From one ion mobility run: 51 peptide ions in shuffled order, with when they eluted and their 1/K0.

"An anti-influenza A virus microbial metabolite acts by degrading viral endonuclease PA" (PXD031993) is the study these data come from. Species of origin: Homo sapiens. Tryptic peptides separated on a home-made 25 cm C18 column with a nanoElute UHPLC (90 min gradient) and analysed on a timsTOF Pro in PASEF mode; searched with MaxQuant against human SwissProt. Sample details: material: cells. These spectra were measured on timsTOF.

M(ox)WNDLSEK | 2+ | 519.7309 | 22.1 min | 0.867
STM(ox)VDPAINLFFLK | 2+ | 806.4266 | 83.7 min | 1.061
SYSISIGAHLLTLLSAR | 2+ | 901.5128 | 82.8 min | 1.224
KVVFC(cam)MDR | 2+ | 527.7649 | 24.3 min | 0.874
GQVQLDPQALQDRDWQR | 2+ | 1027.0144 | 46.2 min | 1.188
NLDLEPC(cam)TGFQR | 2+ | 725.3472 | 46.7 min | 1.003
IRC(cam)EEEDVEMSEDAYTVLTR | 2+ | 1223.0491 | 55.5 min | 1.311
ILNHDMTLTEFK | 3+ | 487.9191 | 43.7 min | 0.785
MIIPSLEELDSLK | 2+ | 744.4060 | 81.2 min | 1.034
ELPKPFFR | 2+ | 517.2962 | 42.1 min | 0.913
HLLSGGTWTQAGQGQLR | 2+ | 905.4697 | 37.2 min | 1.112
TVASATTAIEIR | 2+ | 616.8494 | 36.2 min | 0.944
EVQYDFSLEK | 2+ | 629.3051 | 45.0 min | 0.944
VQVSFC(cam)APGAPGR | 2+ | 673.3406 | 39.6 min | 0.955
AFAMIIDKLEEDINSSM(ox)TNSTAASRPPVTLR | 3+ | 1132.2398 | 78.7 min | 1.206
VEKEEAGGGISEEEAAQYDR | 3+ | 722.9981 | 22.4 min | 0.894
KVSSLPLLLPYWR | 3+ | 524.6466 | 78.3 min | 0.822
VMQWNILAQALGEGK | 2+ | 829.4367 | 83.1 min | 1.084
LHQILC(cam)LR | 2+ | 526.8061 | 32.8 min | 0.882
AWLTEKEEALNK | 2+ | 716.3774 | 31.3 min | 1.017
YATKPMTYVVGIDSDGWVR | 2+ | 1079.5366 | 62.0 min | 1.232
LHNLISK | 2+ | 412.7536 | 12.8 min | 0.785
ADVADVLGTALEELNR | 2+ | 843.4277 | 88.1 min | 1.080
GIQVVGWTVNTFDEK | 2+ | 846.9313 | 69.7 min | 1.085
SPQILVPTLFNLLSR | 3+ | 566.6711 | 89.7 min | 0.808
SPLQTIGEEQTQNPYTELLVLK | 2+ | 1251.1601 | 80.5 min | 1.336
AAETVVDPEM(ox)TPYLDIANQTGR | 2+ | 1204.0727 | 60.4 min | 1.293
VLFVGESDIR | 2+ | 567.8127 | 48.7 min | 0.932
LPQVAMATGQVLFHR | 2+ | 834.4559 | 59.9 min | 1.169
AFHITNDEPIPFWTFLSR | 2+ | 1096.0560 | 85.8 min | 1.252
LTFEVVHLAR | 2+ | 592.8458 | 50.8 min | 0.948
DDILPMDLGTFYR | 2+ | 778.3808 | 81.7 min | 1.023
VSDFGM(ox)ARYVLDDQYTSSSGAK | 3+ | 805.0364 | 50.5 min | 0.953
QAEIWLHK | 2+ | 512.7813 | 26.6 min | 0.858
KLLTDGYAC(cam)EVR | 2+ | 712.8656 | 28.7 min | 0.976
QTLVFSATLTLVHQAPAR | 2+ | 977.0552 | 66.3 min | 1.276
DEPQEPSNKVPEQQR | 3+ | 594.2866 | 10.4 min | 0.845
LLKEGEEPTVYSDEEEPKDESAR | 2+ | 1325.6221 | 25.2 min | 1.336
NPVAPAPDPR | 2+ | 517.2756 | 15.4 min | 0.842
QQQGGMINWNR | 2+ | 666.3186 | 32.9 min | 0.947
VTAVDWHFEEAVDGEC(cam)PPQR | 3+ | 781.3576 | 53.1 min | 0.905
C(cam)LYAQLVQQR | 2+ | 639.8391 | 42.0 min | 0.956
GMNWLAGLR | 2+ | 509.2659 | 64.5 min | 0.842
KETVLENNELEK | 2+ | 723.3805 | 18.7 min | 1.013
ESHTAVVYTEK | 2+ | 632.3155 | 10.7 min | 0.938
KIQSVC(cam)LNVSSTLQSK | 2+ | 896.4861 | 38.5 min | 1.147
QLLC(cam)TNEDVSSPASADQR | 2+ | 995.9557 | 32.3 min | 1.169
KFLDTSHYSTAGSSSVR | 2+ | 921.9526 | 22.0 min | 1.126
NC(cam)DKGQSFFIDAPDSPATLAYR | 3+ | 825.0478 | 61.3 min | 0.940
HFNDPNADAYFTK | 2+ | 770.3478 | 31.5 min | 1.039
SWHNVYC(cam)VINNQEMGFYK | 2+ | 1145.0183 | 60.2 min | 1.241